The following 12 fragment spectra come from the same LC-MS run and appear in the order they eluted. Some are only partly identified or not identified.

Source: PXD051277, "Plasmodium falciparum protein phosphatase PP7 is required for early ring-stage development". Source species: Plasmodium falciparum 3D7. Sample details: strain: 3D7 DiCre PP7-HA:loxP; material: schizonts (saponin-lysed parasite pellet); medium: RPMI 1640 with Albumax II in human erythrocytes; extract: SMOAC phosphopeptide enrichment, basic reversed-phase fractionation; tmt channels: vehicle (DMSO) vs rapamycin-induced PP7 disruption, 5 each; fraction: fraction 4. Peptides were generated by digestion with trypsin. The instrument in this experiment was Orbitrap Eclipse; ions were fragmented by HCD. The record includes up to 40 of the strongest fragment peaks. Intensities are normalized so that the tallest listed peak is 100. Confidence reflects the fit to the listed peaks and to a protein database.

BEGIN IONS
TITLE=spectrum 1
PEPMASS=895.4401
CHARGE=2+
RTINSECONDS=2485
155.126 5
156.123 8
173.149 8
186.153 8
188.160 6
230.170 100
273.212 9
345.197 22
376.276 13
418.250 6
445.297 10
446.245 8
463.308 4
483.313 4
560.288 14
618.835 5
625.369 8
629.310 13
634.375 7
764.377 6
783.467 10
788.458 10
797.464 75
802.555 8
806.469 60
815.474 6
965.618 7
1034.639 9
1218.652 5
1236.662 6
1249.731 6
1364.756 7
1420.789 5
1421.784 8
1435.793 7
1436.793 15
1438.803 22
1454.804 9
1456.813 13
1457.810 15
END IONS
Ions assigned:
mz,ion
230.170,intact tag
345.197,b1
376.276,y1
418.250,a2
445.297,y2-H3PO4
446.245,b2
483.313,y4-H3PO4^2
560.288,b3
629.310,b4-H3PO4
802.555,y3-H3PO4
965.618,y4-H3PO4
Leading candidate: (tmt)-DTNS(ph)YK(tmt)S(ph)K(tmt)
ID confidence: 98%
Elemental formula: C63[13C]12H125N14[15N]3O28P2 | Monoisotopic mass: 1788.8669 Da | Protein: Ubiquitin-like protein, putative (PF3D7_0922100, Q8I2T2) | Position in protein: 1196-1203

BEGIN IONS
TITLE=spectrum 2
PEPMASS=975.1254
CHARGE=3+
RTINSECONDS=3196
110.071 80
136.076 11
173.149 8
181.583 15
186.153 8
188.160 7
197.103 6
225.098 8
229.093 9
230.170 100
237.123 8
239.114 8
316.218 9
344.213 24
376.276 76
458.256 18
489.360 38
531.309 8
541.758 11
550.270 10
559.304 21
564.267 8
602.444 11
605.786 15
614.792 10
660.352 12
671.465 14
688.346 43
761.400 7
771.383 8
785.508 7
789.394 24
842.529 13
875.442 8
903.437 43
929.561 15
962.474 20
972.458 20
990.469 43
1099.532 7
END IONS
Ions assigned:
mz,ion
110.071,immonium H
136.076,immonium Y
197.103,internal-SH-CO
225.098,internal-SH
229.093,internal-NN
230.170,intact tag
239.114,internal-HT
316.218,a1
344.213,b1
376.276,y1
458.256,b2
489.360,y2
531.309,a3
559.304,b3
564.267,b8^2
602.444,y3
605.786,b9-H2O^2
614.792,b9^2
660.352,a4
671.465,y4-H3PO4
688.346,b4
761.400,a5
771.383,b5-H2O
785.508,y5-H3PO4
789.394,b5
842.529,y6-H3PO4
875.442,a6
903.437,b6
929.561,y7-H3PO4
962.474,a7
972.458,b7-H2O
990.469,b7
Leading candidate: (tmt)-NNTETNSHTYNNNYSGNS(ph)IIK(tmt)
ID confidence: 99%
Elemental formula: C114[13C]8H190N33[15N]2O46P | Monoisotopic mass: 2922.3551 Da | Protein: Uncharacterized protein (PF3D7_1448300, Q8IKZ0) | Position in protein: 904-924

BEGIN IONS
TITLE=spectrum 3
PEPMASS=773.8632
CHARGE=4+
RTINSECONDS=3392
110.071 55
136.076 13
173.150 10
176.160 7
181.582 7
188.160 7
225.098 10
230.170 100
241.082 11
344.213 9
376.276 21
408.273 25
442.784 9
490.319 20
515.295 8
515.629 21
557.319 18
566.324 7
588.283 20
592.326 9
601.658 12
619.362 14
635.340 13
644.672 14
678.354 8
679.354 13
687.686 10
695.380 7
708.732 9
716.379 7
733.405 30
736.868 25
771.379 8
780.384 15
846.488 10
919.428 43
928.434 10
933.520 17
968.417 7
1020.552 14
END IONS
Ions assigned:
mz,ion
110.071,immonium H
136.076,immonium Y
225.098,internal-HS
230.170,intact tag
376.276,y1
408.273,b3^2
442.784,b4-H3PO4^2
490.319,y2
557.319,b6-H3PO4^2
619.362,y3
679.354,b8-H3PO4^2
716.379,y4-NH3
733.405,y4
736.868,b9-H3PO4^2
780.384,b10-H3PO4^2
846.488,y5
919.428,b12-H3PO4^2
933.520,y6
968.417,b12^2
1020.552,y7
Leading candidate: (tmt)-IK(tmt)DS(ph)NDEDDSYDHSSINENK(tmt)
ID confidence: 99%
Elemental formula: C117[13C]12H202N30[15N]3O52P | Monoisotopic mass: 3091.4228 Da | Protein: Transcription elongation factor SPT6, putative (PF3D7_1406200, Q8IM32) | Position in protein: 390-409

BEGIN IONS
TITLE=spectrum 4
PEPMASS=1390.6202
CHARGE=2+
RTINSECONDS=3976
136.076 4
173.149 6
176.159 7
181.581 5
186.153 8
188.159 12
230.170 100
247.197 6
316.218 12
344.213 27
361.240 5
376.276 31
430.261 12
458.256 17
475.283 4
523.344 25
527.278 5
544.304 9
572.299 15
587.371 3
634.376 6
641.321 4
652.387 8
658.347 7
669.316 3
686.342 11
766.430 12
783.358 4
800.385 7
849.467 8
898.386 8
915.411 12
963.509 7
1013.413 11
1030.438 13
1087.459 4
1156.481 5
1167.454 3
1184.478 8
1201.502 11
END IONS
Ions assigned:
mz,ion
136.076,immonium Y
230.170,intact tag
316.218,a1
344.213,b1
376.276,y1
430.261,a2
458.256,b2
523.344,y2
544.304,a3
572.299,b3
634.376,y3-H2O
652.387,y3
658.347,a4
669.316,b4-NH3
686.342,b4
766.430,y4
783.358,b5-NH3
800.385,b5
849.467,y5-H3PO4
898.386,b6-NH3
915.411,b6
963.509,y6-H3PO4
1013.413,b7-NH3
1030.438,b7
1087.459,b8
1184.478,b9-NH3
1201.502,b9
Leading candidate: (tmt)-NNNNNDDGNINYQNT(ph)NEFK(tmt)
ID confidence: 98%
Elemental formula: C106[13C]8H173N32[15N]2O45P | Monoisotopic mass: 2779.2241 Da

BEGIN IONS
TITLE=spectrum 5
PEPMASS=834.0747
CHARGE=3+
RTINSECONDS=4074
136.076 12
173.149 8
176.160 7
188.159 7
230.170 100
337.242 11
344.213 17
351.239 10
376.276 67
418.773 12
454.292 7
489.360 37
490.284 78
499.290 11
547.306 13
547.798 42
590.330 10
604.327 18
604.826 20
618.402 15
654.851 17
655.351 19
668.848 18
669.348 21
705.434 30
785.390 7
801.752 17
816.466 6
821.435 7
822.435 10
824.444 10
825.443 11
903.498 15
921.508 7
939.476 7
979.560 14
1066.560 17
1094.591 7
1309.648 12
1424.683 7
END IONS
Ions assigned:
mz,ion
136.076,immonium Y
230.170,intact tag
344.213,b1
351.239,b2^2
376.276,y1
489.360,y2
490.284,b4^2
547.306,b5^2
604.327,b6^2
604.826,b6^2 M+1
618.402,y3
668.848,b7^2
669.348,b7^2 M+1
705.434,y4
816.466,y5-H2O
903.498,y6-H3PO4
979.560,b4
1066.560,y7-H3PO4
1309.648,y9-H3PO4
Leading candidate: (tmt)-NK(tmt)YDNNEYS(ph)ESEIK(tmt)
ID confidence: 85%
Runners-up: (tmt)-NK(tmt)YDNNEYSES(ph)EIK(tmt), 10%
The fragments leave the site open.
Elemental formula: C97[13C]12H170N22[15N]3O39P | Monoisotopic mass: 2499.2139 Da | Protein: Protein DOP1 homolog PFC0245c (PFC0245c, O97239) | Position in protein: 982-995

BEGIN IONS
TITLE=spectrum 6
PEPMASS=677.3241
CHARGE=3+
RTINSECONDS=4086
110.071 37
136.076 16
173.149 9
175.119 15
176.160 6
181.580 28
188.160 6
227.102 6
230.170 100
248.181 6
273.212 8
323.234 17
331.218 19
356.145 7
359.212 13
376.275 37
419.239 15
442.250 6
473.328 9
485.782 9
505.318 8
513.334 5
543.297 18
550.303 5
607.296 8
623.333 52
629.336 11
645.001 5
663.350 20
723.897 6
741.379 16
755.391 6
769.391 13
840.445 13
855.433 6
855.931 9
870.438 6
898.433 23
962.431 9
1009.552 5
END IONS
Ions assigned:
mz,ion
175.119,y1
230.170,intact tag
331.218,a1
359.212,b1
419.239,y3
442.250,b2-CH4SO
485.782,y8-H3PO4^2
543.297,b3-CH4SO
550.303,y9-H3PO4^2
607.296,b3
663.350,y11-H3PO4^2
769.391,b5-CH4SO
898.433,b6-CH4SO
962.431,b6
Leading candidate: (tmt)-EM(ox)TPEEIVNS(ph)RPFR
ID confidence: 90%
Elemental formula: C81[13C]4H138N22[15N]O30PS | Monoisotopic mass: 2028.9543 Da | Protein: DNA/RNA-binding protein ALBA1 (ALBA1, Q8IAX8) | Position in protein: 127-140

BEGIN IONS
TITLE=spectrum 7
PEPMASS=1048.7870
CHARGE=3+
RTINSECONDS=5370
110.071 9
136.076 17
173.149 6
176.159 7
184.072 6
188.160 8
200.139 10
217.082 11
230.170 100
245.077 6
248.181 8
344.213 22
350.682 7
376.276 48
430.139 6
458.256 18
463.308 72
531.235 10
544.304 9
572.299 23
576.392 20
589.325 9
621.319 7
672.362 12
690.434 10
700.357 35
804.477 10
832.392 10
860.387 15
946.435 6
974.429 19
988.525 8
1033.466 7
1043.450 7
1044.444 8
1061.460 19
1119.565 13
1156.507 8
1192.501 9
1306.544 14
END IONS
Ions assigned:
mz,ion
136.076,immonium Y
217.082,internal-TD
230.170,intact tag
245.077,internal-DE
344.213,b1
376.276,y1
458.256,b2
463.308,y2
544.304,a3
572.299,b3
576.392,y3
672.362,a4
690.434,y4
700.357,b4
804.477,y5
832.392,a5
860.387,b5
946.435,a6
974.429,b6
988.525,y7-H3PO4
1033.466,a7
1043.450,b7-H2O
1044.444,b7-NH3
1061.460,b7
1119.565,y8-H3PO4
1192.501,b8
1306.544,b9
Leading candidate: (tmt)-NNNQC(cam)NSMNITDEYMS(ph)DNNISK(tmt)
ID confidence: 98%
Elemental formula: C117[13C]8H201N34[15N]2O50PS3 | Monoisotopic mass: 3143.3401 Da | Protein: Bromodomain protein 2, putative (PF3D7_1212900, Q8I5S4) | Position in protein: 160-181

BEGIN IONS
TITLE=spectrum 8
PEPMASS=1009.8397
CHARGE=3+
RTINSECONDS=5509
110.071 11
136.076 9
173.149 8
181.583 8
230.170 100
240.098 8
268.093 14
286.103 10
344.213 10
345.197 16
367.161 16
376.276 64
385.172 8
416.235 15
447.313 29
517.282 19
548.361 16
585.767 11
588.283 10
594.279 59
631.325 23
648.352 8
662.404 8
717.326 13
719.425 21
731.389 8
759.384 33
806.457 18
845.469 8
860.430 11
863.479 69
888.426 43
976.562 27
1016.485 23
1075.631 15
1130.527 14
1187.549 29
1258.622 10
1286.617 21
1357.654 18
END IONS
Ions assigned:
mz,ion
230.170,intact tag
345.197,b1
376.276,y1
416.235,b2
447.313,y2
517.282,b3
548.361,y3
631.325,b4
662.404,y4
719.425,y5
731.389,a5
759.384,b5
806.457,y6
845.469,y7-H2O
860.430,a6
863.479,y7
888.426,b6
976.562,y8
1016.485,b7
1075.631,y9
1130.527,b8
1187.549,b9
1258.622,a10
1286.617,b10
1357.654,b11
Leading candidate: (tmt)-DATNQEQNGVALS(ph)SEVVIGSGNTAK(tmt)
ID confidence: 50%
Runners-up: (tmt)-DATNQEQNGVALSS(ph)EVVIGSGNTAK(tmt), 50%
The fragments leave the site open.
Protein: DnaJ protein, putative (PF3D7_1473200, Q8IKA6) | Position in protein: 55-79

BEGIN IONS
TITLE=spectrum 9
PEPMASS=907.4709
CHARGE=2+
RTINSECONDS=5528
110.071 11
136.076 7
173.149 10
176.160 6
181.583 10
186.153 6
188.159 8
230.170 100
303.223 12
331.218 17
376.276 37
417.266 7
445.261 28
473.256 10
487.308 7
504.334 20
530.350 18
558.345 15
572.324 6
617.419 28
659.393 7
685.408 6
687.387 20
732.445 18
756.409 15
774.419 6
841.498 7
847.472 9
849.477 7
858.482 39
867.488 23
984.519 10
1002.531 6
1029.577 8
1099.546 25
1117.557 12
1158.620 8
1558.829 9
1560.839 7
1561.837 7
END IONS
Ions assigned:
mz,ion
230.170,intact tag
303.223,a1
331.218,b1
376.276,y1
417.266,a2
445.261,b2
487.308,y2-NH3
504.334,y2
530.350,a3
558.345,b3
617.419,y3
659.393,a4
687.387,b4
732.445,y4
756.409,b5-H3PO4
847.472,y5
858.482,prec-H3PO4^2
984.519,b7-H3PO4
1029.577,y7-H3PO4
1099.546,b8-H3PO4
1158.620,y8-H3PO4
Leading candidate: (tmt)-TNLES(ph)IDDIQK(tmt)
ID confidence: 99%
Elemental formula: C69[13C]8H131N16[15N]2O29P | Monoisotopic mass: 1812.9276 Da | Protein: Vacuolar protein sorting-associated protein 45 (PF3D7_0216400, O96243) | Position in protein: 470-480

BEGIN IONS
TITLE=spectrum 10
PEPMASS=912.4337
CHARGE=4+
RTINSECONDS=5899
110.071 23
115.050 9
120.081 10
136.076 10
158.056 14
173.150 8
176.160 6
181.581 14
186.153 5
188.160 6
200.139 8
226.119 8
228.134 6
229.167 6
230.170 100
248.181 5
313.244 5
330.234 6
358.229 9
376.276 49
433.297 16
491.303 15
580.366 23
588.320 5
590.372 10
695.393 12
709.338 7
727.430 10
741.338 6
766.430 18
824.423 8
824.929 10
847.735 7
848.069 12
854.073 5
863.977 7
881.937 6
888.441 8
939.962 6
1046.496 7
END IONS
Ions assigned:
mz,ion
120.081,immonium F
136.076,immonium Y
230.170,intact tag
330.234,a1
358.229,b1
376.276,y1
433.297,y2
580.366,y3
588.320,b3
695.393,y4
766.430,y5
824.423,b10^2
824.929,b10^2 M+1
881.937,b11^2
1046.496,b7
Leading candidate: (tmt)-QTENTQDK(tmt)EDDRYS(ph)FQDEIADFGK(tmt)
ID confidence: 65%
Runners-up: (tmt)-QTENTQDK(tmt)EDDRY(ph)SFQDEIADFGK(tmt), 25%
The fragments leave the site open.
Protein: Uncharacterized protein (PF3D7_1447100, Q8IL01) | Position in protein: 103-126

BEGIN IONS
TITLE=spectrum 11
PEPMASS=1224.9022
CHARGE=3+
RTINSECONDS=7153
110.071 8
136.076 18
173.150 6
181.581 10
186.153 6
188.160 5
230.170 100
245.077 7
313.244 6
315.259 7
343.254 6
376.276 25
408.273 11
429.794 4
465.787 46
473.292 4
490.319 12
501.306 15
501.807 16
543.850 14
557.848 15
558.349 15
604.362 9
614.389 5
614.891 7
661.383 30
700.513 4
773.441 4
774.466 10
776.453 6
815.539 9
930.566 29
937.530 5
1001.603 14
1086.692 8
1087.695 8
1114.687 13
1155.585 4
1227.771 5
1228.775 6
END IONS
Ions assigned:
mz,ion
136.076,immonium Y
230.170,intact tag
245.077,internal-DE
315.259,a1
343.254,b1
376.276,y1
408.273,b3^2
465.787,b4^2
473.292,y2-NH3
490.319,y2
501.306,b5^2
501.807,b5^2 M+1
557.848,b6^2
558.349,b6^2 M+1
604.362,y3
614.389,b7^2
614.891,b7^2 M+1
661.383,y4
700.513,b2
774.466,y5
815.539,b3
930.566,b4
937.530,y6
1001.603,b5
1086.692,a6
1087.695,a6 M+1
1114.687,b6
1227.771,b7
1228.775,b7 M+1
Leading candidate: (tmt)-LK(tmt)DDALLYS(ph)NDDEDEDEGC(cam)YLGNNK(tmt)
ID confidence: 75%
Runners-up: (tmt)-LK(tmt)DDALLY(ph)SNDDEDEDEGC(cam)YLGNNK(tmt), 20%
The fragments leave the site open.
Protein: AP2 domain transcription factor, putative (PF3D7_1107800, Q8IIS4) | Position in protein: 1616-1640

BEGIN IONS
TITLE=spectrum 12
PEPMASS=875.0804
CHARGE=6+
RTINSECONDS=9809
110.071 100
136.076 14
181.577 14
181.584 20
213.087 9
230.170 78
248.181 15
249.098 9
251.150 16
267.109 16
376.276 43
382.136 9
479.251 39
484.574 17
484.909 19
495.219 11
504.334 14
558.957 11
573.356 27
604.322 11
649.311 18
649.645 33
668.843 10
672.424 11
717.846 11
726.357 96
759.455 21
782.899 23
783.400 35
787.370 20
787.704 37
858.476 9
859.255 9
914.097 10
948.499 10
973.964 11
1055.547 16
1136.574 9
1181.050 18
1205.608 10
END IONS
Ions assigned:
mz,ion
110.071,immonium H
136.076,immonium Y
230.170,intact tag
249.098,internal-HE-H2O
251.150,internal-LH
267.109,internal-HE
376.276,y1
382.136,internal-HED
479.251,b6^2
484.574,b10^3
484.909,b10^3 M+1
495.219,internal-EDLH
504.334,y2
573.356,y3-H3PO4
604.322,b8^2
649.311,b14^3
649.645,b14^3 M+1
668.843,b9^2
672.424,y4-H3PO4
717.846,b10-NH3^2
726.357,b10^2
759.455,y5-H3PO4
782.899,b11^2
783.400,b11^2 M+1
787.370,b18^3
787.704,b18^3 M+1
1136.574,y15-H3PO4^2
Leading candidate: (tmt)-NNVREDLHEDLHEDLGEDLHEHYVDNK(tmt)EDQYESVS(ph)QK(tmt)
ID confidence: 90%
Elemental formula: C212[13C]12H342N58[15N]3O82P | Monoisotopic mass: 5244.4518 Da | Protein: Polyadenylate-binding protein-interacting protein 1, putative (PF3D7_1107300, Q8IIS9) | Position in protein: 2067-2103